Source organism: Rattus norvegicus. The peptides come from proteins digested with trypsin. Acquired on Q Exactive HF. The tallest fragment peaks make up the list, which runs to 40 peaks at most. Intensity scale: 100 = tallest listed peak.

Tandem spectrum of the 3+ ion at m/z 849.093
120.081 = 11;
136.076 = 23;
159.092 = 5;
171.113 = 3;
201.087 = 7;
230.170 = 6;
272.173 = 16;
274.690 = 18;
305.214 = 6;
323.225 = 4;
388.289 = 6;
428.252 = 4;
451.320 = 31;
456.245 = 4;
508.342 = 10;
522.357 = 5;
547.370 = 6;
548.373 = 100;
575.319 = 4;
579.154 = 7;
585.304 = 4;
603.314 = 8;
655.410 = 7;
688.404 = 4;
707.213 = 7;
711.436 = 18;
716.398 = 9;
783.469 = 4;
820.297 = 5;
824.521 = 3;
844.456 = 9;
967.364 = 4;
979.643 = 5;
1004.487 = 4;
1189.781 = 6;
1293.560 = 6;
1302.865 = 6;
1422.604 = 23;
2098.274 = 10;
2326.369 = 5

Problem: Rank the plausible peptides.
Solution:
- LGDGLFLQC(cam)C(cam)EEVAELYPK(tmtpro) (confidence 99%)

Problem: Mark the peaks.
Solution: imm. F = 120.081, imm. Y = 136.076, b2+ = 171.113, int. AE = 201.087, y2++ = 274.690, intact tag = 305.214, a5+ = 428.252, y1+ = 451.320, b5+ = 456.245, y2+ = 548.373, a6+ = 575.319, int. C(cam)C(cam)EE = 579.154, b6-H2O+ = 585.304, b6+ = 603.314, a7+ = 688.404, y3+ = 711.436, b7+ = 716.398, y4+ = 824.521, b8+ = 844.456, b9+ = 1004.487, b11+ = 1293.560, b12+ = 1422.604